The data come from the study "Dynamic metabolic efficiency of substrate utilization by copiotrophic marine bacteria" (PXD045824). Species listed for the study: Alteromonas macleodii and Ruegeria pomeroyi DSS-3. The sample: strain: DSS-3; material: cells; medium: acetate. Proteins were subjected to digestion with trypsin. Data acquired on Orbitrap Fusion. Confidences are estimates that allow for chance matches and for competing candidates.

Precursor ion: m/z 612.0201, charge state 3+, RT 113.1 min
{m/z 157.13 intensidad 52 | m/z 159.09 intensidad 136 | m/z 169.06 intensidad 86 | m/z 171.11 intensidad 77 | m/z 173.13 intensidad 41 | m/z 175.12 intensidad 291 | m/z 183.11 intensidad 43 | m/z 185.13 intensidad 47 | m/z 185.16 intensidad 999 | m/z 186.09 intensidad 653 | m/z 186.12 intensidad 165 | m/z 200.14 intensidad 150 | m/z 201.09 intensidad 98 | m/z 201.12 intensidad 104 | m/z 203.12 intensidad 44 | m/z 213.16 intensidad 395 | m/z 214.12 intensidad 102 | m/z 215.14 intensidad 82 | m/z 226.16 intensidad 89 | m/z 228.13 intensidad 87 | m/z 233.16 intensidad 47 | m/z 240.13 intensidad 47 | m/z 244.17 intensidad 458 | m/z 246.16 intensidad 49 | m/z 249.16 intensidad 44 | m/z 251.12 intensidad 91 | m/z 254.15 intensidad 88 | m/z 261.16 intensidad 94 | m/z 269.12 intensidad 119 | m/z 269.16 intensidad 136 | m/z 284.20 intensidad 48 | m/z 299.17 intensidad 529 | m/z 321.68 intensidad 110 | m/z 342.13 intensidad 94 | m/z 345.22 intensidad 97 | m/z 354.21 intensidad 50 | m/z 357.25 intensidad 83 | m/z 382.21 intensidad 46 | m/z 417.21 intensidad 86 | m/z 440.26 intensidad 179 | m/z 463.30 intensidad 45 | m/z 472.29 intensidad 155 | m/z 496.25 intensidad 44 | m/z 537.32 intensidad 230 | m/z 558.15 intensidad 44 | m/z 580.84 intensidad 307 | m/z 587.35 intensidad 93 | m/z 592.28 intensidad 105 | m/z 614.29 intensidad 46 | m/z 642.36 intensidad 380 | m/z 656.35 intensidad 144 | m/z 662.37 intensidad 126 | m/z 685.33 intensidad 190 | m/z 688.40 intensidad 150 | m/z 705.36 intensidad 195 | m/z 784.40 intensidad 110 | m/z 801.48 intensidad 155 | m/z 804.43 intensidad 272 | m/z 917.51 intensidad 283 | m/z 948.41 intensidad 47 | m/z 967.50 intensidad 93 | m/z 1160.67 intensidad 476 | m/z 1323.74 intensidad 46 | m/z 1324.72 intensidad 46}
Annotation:
185.16: a2+
213.16: b2+
226.16: y2-H2O+
244.17: y2+
284.20: b3+
299.17: int IAN
342.13: int PED
345.22: y6-NH3++
357.25: y3+
463.30: int LHLV
580.84: y10++
592.28: int PEDLH
662.37: y11++
705.36: int PEDLHL
1160.67: y10+
1323.74: y11+
Candidates:
1) VIANLYPEDLHLVLPK, probable
Modifications: none
Elemental formula: C87H140N20O23
Mass error: -0.8 ppm
Matched intensity: 41%
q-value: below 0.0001
From protein: TRAP transporter solute receptor, TAXI family (SPOA0166, Q5LL61)
Species: Ruegeria pomeroyi
Neutral mass: 1833.038 Da
Residues the ladder does not order: V1-I2, N4-L5, P7-V13, P15-K16